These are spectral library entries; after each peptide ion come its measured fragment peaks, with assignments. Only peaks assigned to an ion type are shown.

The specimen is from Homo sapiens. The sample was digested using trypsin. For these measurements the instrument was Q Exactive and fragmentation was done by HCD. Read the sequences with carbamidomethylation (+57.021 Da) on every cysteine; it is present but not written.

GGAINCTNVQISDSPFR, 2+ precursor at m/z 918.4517
175.122 / 34 y1+
186.089 / 32 b3+
271.179 / 27 a4+
299.174 / 18 b4+
419.246 / 30 y3+
506.277 / 68 y4+
621.312 / 21 y5+
708.333 / 75 y6+
821.428 / 47 y7+
909.433 / 45 parent-H2O++
909.916 / 17 parent-NH3++
949.482 / 100 y8+
1048.534 / 52 y9+
1162.585 / 62 y10+
1263.633 / 80 y11+
1423.667 / 59 y12+
1537.687 / 86 y13+
Reliability: 0.99